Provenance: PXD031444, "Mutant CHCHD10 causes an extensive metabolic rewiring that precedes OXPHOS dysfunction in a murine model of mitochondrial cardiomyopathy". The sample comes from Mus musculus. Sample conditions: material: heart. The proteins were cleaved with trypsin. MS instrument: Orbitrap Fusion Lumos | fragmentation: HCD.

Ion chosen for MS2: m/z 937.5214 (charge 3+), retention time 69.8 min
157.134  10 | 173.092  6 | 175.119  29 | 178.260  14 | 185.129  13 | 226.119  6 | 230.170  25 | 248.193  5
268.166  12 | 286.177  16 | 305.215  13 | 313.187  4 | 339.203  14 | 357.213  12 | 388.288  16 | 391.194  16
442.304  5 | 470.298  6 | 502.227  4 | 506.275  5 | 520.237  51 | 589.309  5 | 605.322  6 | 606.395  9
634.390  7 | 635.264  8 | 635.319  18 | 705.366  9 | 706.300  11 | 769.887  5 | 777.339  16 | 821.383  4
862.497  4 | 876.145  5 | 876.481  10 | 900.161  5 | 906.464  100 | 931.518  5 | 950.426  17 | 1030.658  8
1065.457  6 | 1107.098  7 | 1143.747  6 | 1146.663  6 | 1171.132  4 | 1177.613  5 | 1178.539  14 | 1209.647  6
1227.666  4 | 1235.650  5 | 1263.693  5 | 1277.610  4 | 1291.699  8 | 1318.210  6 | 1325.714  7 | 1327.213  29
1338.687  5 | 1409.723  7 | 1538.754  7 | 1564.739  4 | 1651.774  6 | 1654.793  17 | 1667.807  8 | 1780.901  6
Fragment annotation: 175.12 y1 +R, 391.19 y3 +SE, 520.24 y4 +E, 635.26 y5 +D, 706.30 y6 +A, 777.34 y7 +A, 1209.65 y8 +K(+304.21), 605.32 y8++, 1338.69 y9 +E, 1409.72 y10 +A, 705.37 y10++, 1538.75 y11 +E, 769.89 y11++, 1667.81 y12 +E, 1780.90 y13 +L, 1107.10 y14++ +K(+304.21), 1171.13 y15++ +Q, 1227.67 y16++ +L, 876.15 y18+++ +TA, 185.13 b2 +LA, 286.18 b3 +T, 357.21 b4 +A, 470.30 b5 +L, 1030.66 b7 +QK(+304.21), 1143.75 b8 +L, 502.23 y4-H2O, 268.17 b3-H2O, 339.20 b4-H2O, 157.13 a2, 442.30 a5, 931.52 precursor-H2O+++, 173.09 internal AT, 313.19 internal ALQ, 305.22 cleaved tag, 876.48 y18+++ isotope
Candidates: {"LATALQK(+304.21)LEEAEK(+304.21)AADESER": "99%"}
PTMs: a TMTpro tag on K7 and a TMTpro tag on K13 | Elemental formula: C108[13C]14H206N28[15N]4O42 | Monoisotopic mass: 2809.5318 Da | Bond coverage: 17 of 19 | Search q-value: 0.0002 | Neutral mass: 2809.542 Da | Order taken from the database: L1-A2, S18-E19